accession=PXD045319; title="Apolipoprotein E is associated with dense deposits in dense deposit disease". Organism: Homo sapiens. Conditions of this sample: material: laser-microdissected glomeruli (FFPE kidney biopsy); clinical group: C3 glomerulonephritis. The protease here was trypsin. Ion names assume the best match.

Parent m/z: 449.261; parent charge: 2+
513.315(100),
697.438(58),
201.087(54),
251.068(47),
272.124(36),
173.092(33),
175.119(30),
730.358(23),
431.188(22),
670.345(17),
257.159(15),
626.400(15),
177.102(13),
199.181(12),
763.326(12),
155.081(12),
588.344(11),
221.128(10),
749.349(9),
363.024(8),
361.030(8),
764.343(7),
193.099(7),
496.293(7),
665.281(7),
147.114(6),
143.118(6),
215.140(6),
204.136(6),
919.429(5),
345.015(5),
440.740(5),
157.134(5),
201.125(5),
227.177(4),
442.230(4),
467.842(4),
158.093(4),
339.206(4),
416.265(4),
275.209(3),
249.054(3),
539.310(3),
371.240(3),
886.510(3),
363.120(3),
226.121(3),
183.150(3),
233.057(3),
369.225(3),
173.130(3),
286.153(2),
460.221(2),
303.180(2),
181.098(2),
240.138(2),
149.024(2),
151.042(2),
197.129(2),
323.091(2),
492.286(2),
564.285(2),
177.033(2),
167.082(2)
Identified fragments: 175.119 is y1 | 303.180 is y2 | 416.265 is y3 | 513.315 is y4 | 257.159 is y4(2+) | 626.400 is y5 | 697.438 is y6 | 201.087 is b2 | 272.124 is b3 | 158.093 is y1-NH3 | 286.153 is y2-NH3 | 496.293 is y4-NH3 | 173.092 is a2 | 339.206 is internal PLQ
Match: AEALPLQR
Probability correct: 99%
Modified residues: none
Calculated monoisotopic mass: 896.5080 Da
Matched intensity: 52%
Cleavages seen: 6 of 7
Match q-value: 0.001
Neutral mass: 896.507 Da